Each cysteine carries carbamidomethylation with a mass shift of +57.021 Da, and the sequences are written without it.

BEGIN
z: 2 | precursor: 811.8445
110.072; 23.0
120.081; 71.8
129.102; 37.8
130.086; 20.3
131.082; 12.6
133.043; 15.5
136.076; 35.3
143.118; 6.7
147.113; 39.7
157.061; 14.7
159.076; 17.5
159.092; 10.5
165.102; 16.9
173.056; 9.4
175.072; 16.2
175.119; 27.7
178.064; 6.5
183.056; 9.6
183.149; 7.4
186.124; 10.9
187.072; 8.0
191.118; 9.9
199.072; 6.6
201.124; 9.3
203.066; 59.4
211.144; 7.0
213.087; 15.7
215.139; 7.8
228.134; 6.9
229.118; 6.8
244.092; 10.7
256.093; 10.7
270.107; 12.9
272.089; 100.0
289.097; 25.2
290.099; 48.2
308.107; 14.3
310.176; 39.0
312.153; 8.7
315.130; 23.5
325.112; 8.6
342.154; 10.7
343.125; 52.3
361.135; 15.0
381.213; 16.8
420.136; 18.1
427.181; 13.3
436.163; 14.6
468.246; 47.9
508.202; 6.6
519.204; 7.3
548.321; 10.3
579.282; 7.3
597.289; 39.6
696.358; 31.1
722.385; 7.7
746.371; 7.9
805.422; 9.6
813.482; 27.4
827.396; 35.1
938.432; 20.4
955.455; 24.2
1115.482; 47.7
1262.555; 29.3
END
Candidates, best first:
1. SDSAFCQMVESAYK [secure, 99%]
Precursor mass error: -0.5 ppm
Matched intensity: 73%
Backbone bonds with an ion: 12 of 13
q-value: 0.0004
Source protein: Nuclear valosin-containing protein-like (LOC118267430, A0A2H1WAY0)
Position in protein: 53-66
Taxon: Spodoptera frugiperda
Neutral mass: 1621.674 Da
Residues the ladder does not order: S1-D2
Labelled peaks: 120.081 (F immonium), 129.102 (y1-H2O), 130.086 (y1-NH3), 131.082 (SA-CO internal), 133.043 (C(cam) immonium), 136.076 (Y immonium), 147.113 (y1), 159.076 (SA internal), 175.072 (a2), 201.124 (VE-CO internal), 203.066 (b2), 229.118 (VE internal), 272.089 (b3-H2O), 289.097 (CQ internal), 290.099 (b3), 308.107 (FC internal), 310.176 (y2), 343.125 (b4-H2O), 361.135 (b4), 381.213 (y3), 420.136 (CQM internal), 436.163 (FCQ internal), 468.246 (y4), 508.202 (b5), 519.204 (CQMV internal), 579.282 (y5-H2O), 597.289 (y5), 696.358 (y6), 827.396 (y7), 938.432 (y8-NH3), 955.455 (y8), 1115.482 (y9), 1262.555 (y10)

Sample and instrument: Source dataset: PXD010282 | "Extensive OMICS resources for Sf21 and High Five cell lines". Species in the dataset: Spodoptera frugiperda and Trichoplusia ni. The sample: strain: Sf21; material: cells; extract: tryptic peptides, high pH reversed-phase prefractionated; method: MaxQuant Andromeda peak list, HCD FTMS. Digestion of the proteins employed trypsin. Note that fragments of known charge are reported as if singly charged.